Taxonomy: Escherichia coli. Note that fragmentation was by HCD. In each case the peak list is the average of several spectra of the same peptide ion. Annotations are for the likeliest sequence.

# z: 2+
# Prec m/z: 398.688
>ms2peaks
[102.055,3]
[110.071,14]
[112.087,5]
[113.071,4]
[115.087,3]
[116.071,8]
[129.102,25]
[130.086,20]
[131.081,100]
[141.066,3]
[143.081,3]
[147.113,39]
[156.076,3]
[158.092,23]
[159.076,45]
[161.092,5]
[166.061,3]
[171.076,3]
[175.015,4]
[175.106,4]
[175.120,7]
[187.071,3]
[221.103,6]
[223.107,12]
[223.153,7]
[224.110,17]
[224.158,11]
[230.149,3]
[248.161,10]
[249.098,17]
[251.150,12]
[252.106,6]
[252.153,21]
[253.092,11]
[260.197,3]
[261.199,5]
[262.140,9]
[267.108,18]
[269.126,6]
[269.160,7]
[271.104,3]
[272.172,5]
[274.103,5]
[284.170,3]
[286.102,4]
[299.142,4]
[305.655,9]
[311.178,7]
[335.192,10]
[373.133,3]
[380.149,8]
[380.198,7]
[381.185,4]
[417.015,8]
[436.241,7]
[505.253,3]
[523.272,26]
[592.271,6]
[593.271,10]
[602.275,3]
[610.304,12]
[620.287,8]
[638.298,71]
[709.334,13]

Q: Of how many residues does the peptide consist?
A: A total of 8 residues.

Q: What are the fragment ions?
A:
129.10,y1-H2O
130.09,y1-NH3
131.08,a2
141.07,b2-H2O
147.11,y1
159.08,b2
187.07,int. AD
230.15,y2-H2O
248.16,y2
262.14,y5++
274.10,b3
335.19,y3
436.24,y4
523.27,y5
620.29,y6-H2O
638.30,y6
709.33,y7

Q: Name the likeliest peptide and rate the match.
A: SADSTSTK
Assignment confidence: confident, 99%

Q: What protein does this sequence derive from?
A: DNA topoisomerase 1 (topA, P06612), residues 47 to 54.

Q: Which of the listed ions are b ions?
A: b2 and b3.

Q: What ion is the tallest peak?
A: m/z 131.081: a2, the first 2 residues (SA), charge 1+, minus CO.

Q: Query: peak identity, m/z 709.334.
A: At m/z 709.334 the ion is y7, which denotes the last 7 residues (ADSTSTK), charge 1+.